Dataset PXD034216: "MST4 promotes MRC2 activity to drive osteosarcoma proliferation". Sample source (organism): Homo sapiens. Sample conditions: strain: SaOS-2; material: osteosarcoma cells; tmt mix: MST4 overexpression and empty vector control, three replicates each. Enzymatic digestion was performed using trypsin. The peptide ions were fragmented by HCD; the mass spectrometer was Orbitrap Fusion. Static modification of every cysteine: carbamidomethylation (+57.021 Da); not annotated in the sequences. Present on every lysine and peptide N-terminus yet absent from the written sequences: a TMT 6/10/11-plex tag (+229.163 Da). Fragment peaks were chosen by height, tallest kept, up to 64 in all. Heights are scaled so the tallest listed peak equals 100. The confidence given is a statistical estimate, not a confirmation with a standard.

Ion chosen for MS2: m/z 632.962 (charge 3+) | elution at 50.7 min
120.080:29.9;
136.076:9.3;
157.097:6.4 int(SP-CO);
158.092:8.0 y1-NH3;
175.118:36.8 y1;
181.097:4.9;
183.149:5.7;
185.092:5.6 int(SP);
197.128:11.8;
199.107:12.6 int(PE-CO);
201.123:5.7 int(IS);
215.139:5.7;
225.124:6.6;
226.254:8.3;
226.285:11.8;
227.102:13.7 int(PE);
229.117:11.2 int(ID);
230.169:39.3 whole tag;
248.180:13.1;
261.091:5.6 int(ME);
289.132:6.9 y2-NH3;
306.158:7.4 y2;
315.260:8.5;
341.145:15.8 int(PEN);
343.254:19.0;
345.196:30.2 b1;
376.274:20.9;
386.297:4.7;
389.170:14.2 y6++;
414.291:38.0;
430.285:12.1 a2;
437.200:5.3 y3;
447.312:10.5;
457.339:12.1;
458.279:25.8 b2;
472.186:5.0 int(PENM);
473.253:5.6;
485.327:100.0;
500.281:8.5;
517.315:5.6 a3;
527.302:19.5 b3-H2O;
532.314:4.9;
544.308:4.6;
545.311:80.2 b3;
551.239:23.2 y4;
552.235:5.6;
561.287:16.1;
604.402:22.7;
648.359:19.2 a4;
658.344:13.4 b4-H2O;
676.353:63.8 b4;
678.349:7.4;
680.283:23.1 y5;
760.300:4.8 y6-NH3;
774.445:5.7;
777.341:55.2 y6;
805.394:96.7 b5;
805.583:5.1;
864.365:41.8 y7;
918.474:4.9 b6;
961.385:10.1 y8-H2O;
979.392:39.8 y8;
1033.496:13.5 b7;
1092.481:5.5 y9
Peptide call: DISMEIDSPENMMR [99%]
Modified residues: only the fixed ones; Monoisotopic mass: 1895.8630 Da; Explained intensity: 66%; Cleavages seen: 13 of 13; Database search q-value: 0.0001; Protein match: Coiled-coil domain-containing protein 6 (CCDC6, Q16204); Species: Homo sapiens; Measured neutral mass: 1895.864 Da; Order not shown by the fragments: none